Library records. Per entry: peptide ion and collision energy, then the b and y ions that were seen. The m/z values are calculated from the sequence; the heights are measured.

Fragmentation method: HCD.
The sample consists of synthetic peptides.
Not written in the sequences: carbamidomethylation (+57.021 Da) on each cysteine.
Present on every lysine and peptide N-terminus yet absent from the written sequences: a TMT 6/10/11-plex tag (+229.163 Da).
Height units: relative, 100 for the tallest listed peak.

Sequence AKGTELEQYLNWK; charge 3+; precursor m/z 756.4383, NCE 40
301.207: 12.0 <b1>
329.736: 5.0 <b2^2>
358.247: 4.0 <b3^2>
376.276: 80.0 <y1>
408.771: 15.0 <b4^2>
473.292: 97.0 <b5^2>
529.834: 44.0 <b6^2>
562.355: 62.0 <y2>
594.355: 98.0 <b7^2>
658.385: 100.0 <b8^2>
676.398: 67.0 <y3>
715.487: 4.0 <b3>
739.916: 16.0 <b9^2>
789.482: 40.0 <y4>
796.458: 4.0 <b10^2>
816.534: 5.0 <b4>
853.480: 3.0 <b11^2>
945.577: 25.0 <b5>
952.545: 16.0 <y5>
1058.661: 12.0 <b6>
1080.604: 6.0 <y6>
1187.704: 27.0 <b7>
1209.646: 4.0 <y7>
1315.762: 12.0 <b8>
1322.731: 3.0 <y8>
1478.826: 3.0 <b9>
1591.910: 1.0 <b10>
1705.953: 1.0 <b11>

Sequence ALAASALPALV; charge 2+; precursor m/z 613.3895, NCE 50
118.086: 2.0 <y1>
231.170: 16.0 <y2>
301.207: 61.0 <b1>
302.207: 5.0 <y3>
399.260: 2.0 <y4>
414.291: 65.0 <b2>
485.328: 80.0 <b3>
556.366: 79.0 <b4>
643.398: 100.0 <b5>
714.435: 51.0 <b6>
827.519: 10.0 <b7>

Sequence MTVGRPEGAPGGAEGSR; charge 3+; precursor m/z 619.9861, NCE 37
175.119: 91.3 <y1>
262.151: 8.7 <y2>
319.172: 60.9 <y3>
361.211: 21.7 <b1>
365.678: 52.2 <y8^2>
387.728: 87.0 <b5^2>
448.215: 4.3 <y4>
462.258: 21.7 <b2>
500.776: 30.4 <b7^2>
519.252: 4.3 <y5>
529.287: 8.7 <b8^2>
542.755: 8.7 <y12^2>
561.327: 30.4 <b3>
564.805: 30.4 <b9^2>
576.274: 8.7 <y6>
613.332: 30.4 <b10^2>
618.348: 17.4 <b4>
633.295: 30.4 <y7>
641.842: 13.0 <b11^2>
649.316: 8.7 <y14^2>
670.353: 60.9 <b12^2>
698.850: 17.4 <y15^2>
705.872: 56.5 <b13^2>
730.348: 100.0 <y8>
749.374: 43.5 <y16^2>
770.393: 69.6 <b14^2>
774.449: 4.3 <b5>
798.904: 30.4 <b15^2>
801.385: 13.0 <y9>
842.420: 52.2 <b16^2>
858.406: 60.9 <y10>
987.449: 8.7 <y11>
1084.502: 91.3 <y12>
1128.603: 4.3 <b9>

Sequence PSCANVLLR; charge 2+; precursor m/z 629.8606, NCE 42
175.119: 100.0 <y1>
288.203: 10.0 <y2>
401.287: 6.0 <y3>
414.255: 7.0 <b2>
500.355: 5.0 <y4>
574.286: 16.0 <b3>
614.398: 3.0 <y5>
645.323: 19.0 <b4>
685.436: 6.0 <y6>
759.366: 66.0 <b5>
845.466: 6.0 <y7>
858.434: 32.0 <b6>
932.498: 8.0 <y8>
971.518: 12.0 <b7>

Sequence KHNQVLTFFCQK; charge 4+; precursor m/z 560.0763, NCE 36
322.868: 14.3 <b4^3>
332.686: 14.3 <y3^2>
355.891: 14.3 <b5^3>
376.276: 100.0 <y1>
419.769: 7.1 <b3^2>
483.798: 42.8 <b4^2>
504.334: 71.4 <y2>
525.313: 21.4 <b9^3>
533.332: 57.1 <b5^2>
589.874: 57.1 <b6^2>
621.343: 7.1 <b11^3>
640.398: 71.4 <b7^2>
664.365: 57.1 <y3>
713.932: 35.7 <b8^2>
787.466: 7.1 <b9^2>
811.433: 14.3 <y4>

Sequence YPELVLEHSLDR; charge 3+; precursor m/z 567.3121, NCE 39
175.119: 49.0 <y1>
290.146: 5.0 <y2>
314.164: 37.0 <y5^2>
378.685: 5.0 <y6^2>
393.234: 61.0 <b1>
403.230: 12.0 <y3>
435.227: 9.0 <y7^2>
484.762: 2.0 <y8^2>
490.262: 56.0 <y4>
605.837: 3.0 <b8^2>
619.329: 100.0 <b3>
627.321: 57.0 <y5>
649.353: 1.0 <b9^2>
654.351: 2.0 <y11^2>
732.413: 89.0 <b4>
756.363: 38.0 <y6>
831.481: 42.0 <b5>
869.448: 34.0 <y7>
944.565: 7.0 <b6>
968.516: 7.0 <y8>
1073.608: 7.0 <b7>
1081.600: 2.0 <y9>

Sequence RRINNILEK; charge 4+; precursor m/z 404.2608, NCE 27
257.171: 3.0 <b4^3>
295.186: 60.0 <b5^3>
309.705: 1.0 <y3^2>
332.880: 53.0 <b6^3>
370.575: 32.0 <b7^3>
376.276: 55.0 <y1>
385.253: 2.0 <b4^2>
413.589: 18.0 <b8^3>
442.275: 37.0 <b5^2>
498.817: 59.0 <b6^2>
505.318: 100.0 <y2>
555.359: 17.0 <b7^2>
618.402: 25.0 <y3>
731.486: 2.0 <y4>
845.529: 3.0 <y5>

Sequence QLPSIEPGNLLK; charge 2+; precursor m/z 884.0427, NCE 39
358.229: 100.0 <b1>
376.276: 29.0 <y1>
435.784: 1.0 <y6^2>
471.313: 43.0 <b2>
489.360: 12.0 <y2>
568.366: 1.0 <b3>
602.444: 5.0 <y3>
655.398: 7.0 <b4>
716.487: 2.0 <y4>
768.482: 4.0 <b5>
773.508: 2.0 <y5>
870.561: 27.0 <y6>
897.524: 9.0 <b6>
999.604: 4.0 <y7>
1112.688: 1.0 <y8>
1165.641: 1.0 <b9>
1199.720: 2.0 <y9>
1296.772: 8.0 <y10>
1409.857: 1.0 <y11>

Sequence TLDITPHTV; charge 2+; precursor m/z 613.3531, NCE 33
110.071: 9.0 <imm(H)>
219.134: 9.0 <y2>
331.218: 5.0 <b1>
356.193: 10.0 <y3>
444.302: 4.0 <b2>
453.246: 28.0 <y4>
504.290: 56.0 <b7^2>
554.293: 3.0 <y5>
554.814: 41.0 <b8^2>
559.329: 53.0 <b3>
667.377: 3.0 <y6>
672.413: 29.0 <b4>
773.461: 100.0 <b5>
870.513: 3.0 <b6>
1007.572: 3.0 <b7>